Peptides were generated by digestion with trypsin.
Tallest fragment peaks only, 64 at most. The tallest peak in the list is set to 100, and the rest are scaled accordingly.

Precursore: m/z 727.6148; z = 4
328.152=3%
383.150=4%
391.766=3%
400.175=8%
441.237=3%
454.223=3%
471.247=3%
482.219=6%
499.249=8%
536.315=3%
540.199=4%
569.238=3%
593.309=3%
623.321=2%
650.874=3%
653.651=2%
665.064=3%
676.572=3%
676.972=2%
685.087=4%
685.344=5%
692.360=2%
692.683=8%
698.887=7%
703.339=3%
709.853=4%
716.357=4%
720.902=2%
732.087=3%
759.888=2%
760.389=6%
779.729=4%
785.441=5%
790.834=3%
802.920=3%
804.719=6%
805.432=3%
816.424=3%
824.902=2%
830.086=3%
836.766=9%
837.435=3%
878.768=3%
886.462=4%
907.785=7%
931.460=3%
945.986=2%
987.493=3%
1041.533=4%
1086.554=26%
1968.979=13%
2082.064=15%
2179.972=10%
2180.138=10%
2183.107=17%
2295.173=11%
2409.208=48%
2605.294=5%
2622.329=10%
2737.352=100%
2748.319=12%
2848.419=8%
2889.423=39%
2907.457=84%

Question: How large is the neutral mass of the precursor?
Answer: The expression (m/z − 1.00728) × 4 evaluates to 2906.430 Da.

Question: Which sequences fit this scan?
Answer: AVDNVNNVIAEHIIGFDVRDQQGIDR
Match probability: 99%

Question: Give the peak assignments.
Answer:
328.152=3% n/a
383.150=4% b4-NH3
391.766=3% n/a
400.175=8% n/a
441.237=3% n/a
454.223=3% n/a
471.247=3% n/a
482.219=6% b5-NH3
499.249=8% b5
536.315=3% n/a
540.199=4% n/a
569.238=3% n/a
593.309=3% n/a
623.321=2% n/a
650.874=3% n/a
653.651=2% n/a
665.064=3% n/a
676.572=3% n/a
676.972=2% n/a
685.087=4% n/a
685.344=5% n/a
692.360=2% n/a
692.683=8% n/a
698.887=7% n/a
703.339=3% y12^2
709.853=4% n/a
716.357=4% n/a
720.902=2% n/a
732.087=3% n/a
759.888=2% y13^2
760.389=6% n/a
779.729=4% n/a
785.441=5% n/a
790.834=3% n/a
802.920=3% n/a
804.719=6% n/a
805.432=3% n/a
816.424=3% y14^2
824.902=2% n/a
830.086=3% n/a
836.766=9% y22^3
837.435=3% n/a
878.768=3% n/a
886.462=4% n/a
907.785=7% n/a
931.460=3% n/a
945.986=2% n/a
987.493=3% y8
1041.533=4% y18^2
1086.554=26% y9
1968.979=13% y17
2082.064=15% y18
2179.972=10% n/a
2180.138=10% n/a
2183.107=17% n/a
2295.173=11% y20
2409.208=48% y21
2605.294=5% y23-NH3
2622.329=10% y23
2737.352=100% y24
2748.319=12% n/a
2848.419=8% n/a
2889.423=39% n/a
2907.457=84% parent

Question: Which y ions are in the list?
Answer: y8, y9, y12, y13, y14, y17, y18, y20, y21, y22, y23 and y24.

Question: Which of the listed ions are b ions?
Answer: b5.

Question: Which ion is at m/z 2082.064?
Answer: You are looking at y18 at m/z 2082.064, which corresponds to the last 18 residues (IAEHIIGFDVRDQQGIDR), charge 1+.